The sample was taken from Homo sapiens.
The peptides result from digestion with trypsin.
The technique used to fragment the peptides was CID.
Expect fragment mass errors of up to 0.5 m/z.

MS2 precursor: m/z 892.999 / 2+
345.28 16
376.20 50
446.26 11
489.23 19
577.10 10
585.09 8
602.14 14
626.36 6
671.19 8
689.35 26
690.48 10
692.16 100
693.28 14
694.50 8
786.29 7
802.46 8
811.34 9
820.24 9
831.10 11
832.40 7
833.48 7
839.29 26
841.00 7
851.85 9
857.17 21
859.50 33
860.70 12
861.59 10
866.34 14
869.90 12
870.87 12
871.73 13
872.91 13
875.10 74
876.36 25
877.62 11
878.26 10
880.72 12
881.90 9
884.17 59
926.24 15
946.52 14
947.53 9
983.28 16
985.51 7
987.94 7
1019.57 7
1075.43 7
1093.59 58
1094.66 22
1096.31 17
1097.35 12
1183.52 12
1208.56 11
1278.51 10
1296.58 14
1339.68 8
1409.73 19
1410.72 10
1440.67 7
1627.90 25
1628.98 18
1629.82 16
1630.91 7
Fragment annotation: 376.20 = y1; 446.26 = b2; 489.23 = y2; 577.10 = b3; 689.35 = y4; 690.48 = y4 M+1; 692.16 = b4; 693.28 = b4 M+1; 802.46 = y5; 811.34 = a5; 839.29 = b5; 859.50 = y6; 860.70 = y6 M+1; 884.17 = prec-H2O++; 926.24 = b6; 946.52 = y7; 947.53 = y7 M+1; 983.28 = b7; 1075.43 = y8-H2O; 1093.59 = y8; 1094.66 = y8 M+1; 1096.31 = b8; 1097.35 = b8 M+1; 1183.52 = b9; 1208.56 = y9; 1278.51 = b10-H2O; 1296.58 = b10; 1339.68 = y10; 1409.73 = b11; 1410.72 = b11 M+1; 1440.67 = y11
Peptide: [+229.1629]-DTMDFSGLSLIK[+229.1629]
Est. probability: 99%
Mods: a TMT 6/10/11-plex tag on the N-terminus and a TMT 6/10/11-plex tag on K12 | Molecular formula: C74[13C]8H135N15[15N]2O24S | Share of listed intensity explained: 60% | Backbone bonds with an ion: 11 of 11 | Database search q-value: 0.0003 | From protein: Huntingtin-interacting protein 1-related protein (HIP1R, O75146) | Position in protein: 964-975 | Protein's organism: Homo sapiens | Measured neutral mass: 1783.983 Da | Stretches of unproven order: none